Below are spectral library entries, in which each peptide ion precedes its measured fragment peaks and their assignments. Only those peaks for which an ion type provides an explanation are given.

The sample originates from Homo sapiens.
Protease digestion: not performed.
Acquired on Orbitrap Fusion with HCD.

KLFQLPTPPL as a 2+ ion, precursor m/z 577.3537
84.044 147 imm Q-NH3
84.081 241 imm K-NH3
86.096 450 imm L/I
101.071 122 imm Q
120.081 733 imm F
132.102 105 y1
195.113 52 int(PP)
214.155 51 int(QL-CO)
229.155 456 y2
242.150 84 int(QL)
276.135 122 int(FQ)
326.208 999 y3
389.219 78 int(LFQ)
517.314 58 b4
524.309 88 y5
630.398 202 b5
637.391 84 y6
800.503 62 a7
810.488 129 b7-H2O
828.499 729 b7
925.551 53 b8
Confidence: high, 99%

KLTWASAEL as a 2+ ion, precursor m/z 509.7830
84.044 96 imm E-H2O
84.081 204 imm K-NH3
86.096 999 imm L/I
102.055 134 imm E
132.102 546 y1
159.076 33 int(AS)
159.091 60 imm W
173.092 58 int(AE-CO)
197.128 102 int(LT-H2O)
201.087 45 int(AE)
215.139 38 int(LT)
243.134 195 y2-H2O
261.144 69 y2
288.135 34 int(TW)
343.234 38 b3
444.235 70 b8++
500.777 54 prec-H2O++
529.314 44 b4
600.350 89 b5
669.373 43 b6-H2O
687.387 87 b6
758.421 169 b7
887.464 388 b8
Confidence: high, 99%